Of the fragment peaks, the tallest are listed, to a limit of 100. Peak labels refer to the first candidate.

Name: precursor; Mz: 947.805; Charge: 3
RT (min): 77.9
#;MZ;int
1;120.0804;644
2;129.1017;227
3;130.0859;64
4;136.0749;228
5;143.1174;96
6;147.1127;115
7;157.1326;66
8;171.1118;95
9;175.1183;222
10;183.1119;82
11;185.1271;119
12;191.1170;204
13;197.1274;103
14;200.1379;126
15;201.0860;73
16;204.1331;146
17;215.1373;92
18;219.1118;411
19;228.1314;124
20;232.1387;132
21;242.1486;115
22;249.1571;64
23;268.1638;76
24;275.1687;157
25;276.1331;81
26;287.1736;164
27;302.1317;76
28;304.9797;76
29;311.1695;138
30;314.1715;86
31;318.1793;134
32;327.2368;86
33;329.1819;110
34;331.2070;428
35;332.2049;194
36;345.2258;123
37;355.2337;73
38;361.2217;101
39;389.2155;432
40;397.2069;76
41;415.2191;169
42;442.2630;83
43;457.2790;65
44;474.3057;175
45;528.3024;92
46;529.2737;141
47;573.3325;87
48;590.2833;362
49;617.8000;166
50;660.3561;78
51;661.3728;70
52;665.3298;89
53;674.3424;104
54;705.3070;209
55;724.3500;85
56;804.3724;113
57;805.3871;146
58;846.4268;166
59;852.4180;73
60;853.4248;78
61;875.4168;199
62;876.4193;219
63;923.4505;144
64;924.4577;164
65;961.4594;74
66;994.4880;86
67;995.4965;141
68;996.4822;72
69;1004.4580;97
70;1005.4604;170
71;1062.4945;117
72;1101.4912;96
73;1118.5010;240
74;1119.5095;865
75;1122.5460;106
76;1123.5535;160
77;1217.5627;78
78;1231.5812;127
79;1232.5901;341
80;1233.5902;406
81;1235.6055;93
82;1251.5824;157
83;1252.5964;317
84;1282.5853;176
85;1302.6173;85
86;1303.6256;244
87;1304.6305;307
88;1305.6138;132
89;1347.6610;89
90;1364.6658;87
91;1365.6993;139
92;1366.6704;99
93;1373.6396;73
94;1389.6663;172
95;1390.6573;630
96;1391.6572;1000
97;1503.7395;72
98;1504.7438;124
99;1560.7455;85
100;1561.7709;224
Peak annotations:
120.08	imm(F)
129.10	y1-18
130.09	y1-17
136.07	imm(Y)
147.11	y1
200.14	a2
204.13	y2
228.13	b2
242.15	int. LAG
275.17	y3
287.17	y6(2+)
314.17	int. EIA
442.26	y5-17
573.33	y6
617.80	b11(2+)
665.33	b12-18(2+)
674.34	b12(2+)
846.43	y9
853.42	b15-17(2+)
961.46	y10
1062.49	y11
1101.49	y12-18
1119.51	y12
1217.56	b11-17
1282.59	y13
1347.66	b12
First choice: QVFSESKDEIALVLYGTDGTDNALAGK
Posterior probability: 90%
Mods: none
Matched intensity: 26%
Bond coverage: 12 of 26
Protein: X-ray repair cross-complementing protein 5 (Xrcc5, P27641)
Observed mass: 2840.393 Da

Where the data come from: The sample comes from Mus musculus. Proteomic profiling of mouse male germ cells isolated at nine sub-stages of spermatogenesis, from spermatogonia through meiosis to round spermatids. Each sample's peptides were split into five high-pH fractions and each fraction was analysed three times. Protease used: trypsin. Fragmentation: HCD; instrument: Q Exactive HF.